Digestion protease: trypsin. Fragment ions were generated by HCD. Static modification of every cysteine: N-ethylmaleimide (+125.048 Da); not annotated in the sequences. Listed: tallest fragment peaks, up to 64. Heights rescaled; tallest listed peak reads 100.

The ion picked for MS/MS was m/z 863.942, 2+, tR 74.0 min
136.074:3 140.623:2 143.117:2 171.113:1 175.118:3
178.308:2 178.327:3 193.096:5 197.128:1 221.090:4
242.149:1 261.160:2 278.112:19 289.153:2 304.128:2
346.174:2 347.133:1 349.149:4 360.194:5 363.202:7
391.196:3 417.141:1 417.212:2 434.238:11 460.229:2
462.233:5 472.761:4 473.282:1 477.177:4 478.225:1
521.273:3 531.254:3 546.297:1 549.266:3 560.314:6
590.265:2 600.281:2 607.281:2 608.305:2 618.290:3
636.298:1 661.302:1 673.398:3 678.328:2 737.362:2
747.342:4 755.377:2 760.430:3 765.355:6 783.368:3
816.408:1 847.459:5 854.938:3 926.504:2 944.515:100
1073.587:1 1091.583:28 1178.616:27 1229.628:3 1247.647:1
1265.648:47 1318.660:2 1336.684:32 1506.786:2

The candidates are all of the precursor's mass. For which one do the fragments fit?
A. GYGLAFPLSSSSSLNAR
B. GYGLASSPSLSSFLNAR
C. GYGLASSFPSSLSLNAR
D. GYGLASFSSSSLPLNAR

C, peptide GYGLASSFPSSLSLNAR.

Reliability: 99%
What each peak is: imm(Y) = 136.074, GL-CO internal = 143.117, GL internal = 171.113, y1 = 175.118, a2 = 193.096, b2 = 221.090, GLA internal = 242.149, b3 = 278.112, y3 = 360.194, a4 = 363.202, b4 = 391.196, a5 = 434.238, b5 = 462.233, y9²⁺ = 472.761, y4 = 473.282, a6 = 521.273, b6-H2O = 531.254, y10²⁺ = 546.297, b6 = 549.266, y5 = 560.314, a7 = 608.305, b7-H2O = 618.290, b7 = 636.298, y6 = 673.398, a8 = 755.377, y7 = 760.430, b8-H2O = 765.355, b8 = 783.368, y8 = 847.459, prec-H2O²⁺ = 854.938, y9-H2O = 926.504, y9 = 944.515, y10 = 1091.583, y11 = 1178.616, y12-H2O = 1247.647, y12 = 1265.648, y13 = 1336.684, y15 = 1506.786